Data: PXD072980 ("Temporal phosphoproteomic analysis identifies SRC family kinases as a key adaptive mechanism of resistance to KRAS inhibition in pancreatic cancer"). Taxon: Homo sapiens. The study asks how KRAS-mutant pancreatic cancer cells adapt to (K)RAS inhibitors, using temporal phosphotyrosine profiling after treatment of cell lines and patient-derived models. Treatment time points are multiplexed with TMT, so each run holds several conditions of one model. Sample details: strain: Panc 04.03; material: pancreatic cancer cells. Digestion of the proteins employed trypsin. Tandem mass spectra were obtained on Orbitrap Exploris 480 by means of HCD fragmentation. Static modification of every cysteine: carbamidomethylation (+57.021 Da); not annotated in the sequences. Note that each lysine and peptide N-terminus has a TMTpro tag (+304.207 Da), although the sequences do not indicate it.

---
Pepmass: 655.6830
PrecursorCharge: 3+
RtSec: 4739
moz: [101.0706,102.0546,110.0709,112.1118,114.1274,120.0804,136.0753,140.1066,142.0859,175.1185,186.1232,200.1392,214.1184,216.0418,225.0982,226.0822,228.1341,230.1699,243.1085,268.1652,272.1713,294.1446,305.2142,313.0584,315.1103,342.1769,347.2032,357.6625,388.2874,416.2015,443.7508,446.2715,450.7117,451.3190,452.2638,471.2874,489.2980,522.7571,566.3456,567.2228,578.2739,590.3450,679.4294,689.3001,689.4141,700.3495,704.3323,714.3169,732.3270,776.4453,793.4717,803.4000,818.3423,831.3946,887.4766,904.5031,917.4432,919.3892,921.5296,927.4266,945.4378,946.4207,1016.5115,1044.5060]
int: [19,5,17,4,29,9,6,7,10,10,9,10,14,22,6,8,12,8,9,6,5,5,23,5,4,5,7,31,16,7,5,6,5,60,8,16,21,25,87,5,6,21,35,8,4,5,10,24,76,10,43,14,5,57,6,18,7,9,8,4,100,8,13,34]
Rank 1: PSY(+79.97)VNVQNLDK
Estimated confidence: 99%
Modified residues: phosphorylation on Y3; Monoisotopic mass: 1964.0265 Da; Mass error: +0.3 ppm; Share of listed intensity explained: 71%; Bond coverage: 9 of 10; Measured neutral mass: 1964.027 Da; Peptide ends: one end was not made by the enzyme
Peak assignments: b5 (945.4378) | y2 (566.3456) | b3 (732.3270) | y1 (451.3190) | b4 (831.3946) | y4 (793.4717) | y3 (679.4294) | b6 (1044.5060) | b3-H2O (714.3169) | whole tag (305.2142) | imm(Y(ph)) (216.0418) | b2 (489.2980) | imm(Q) (101.0706) | y5-NH3 (904.5031) | b2-H2O (471.2874) | int. VN (214.1184) | a4 (803.4000) | a6 (1016.5115) | int. VQ (228.1341) | int. VQ-CO (200.1392) | a3 (704.3323) | y4-NH3 (776.4453) | int. VN-CO (186.1232) | int. QN (243.1085) | y5-H2O 2+ (452.2638) | y5 (921.5296) | a5 (917.4432) | imm(Y) (136.0753) | int. NVQ (342.1769) | b5-H2O (927.4266)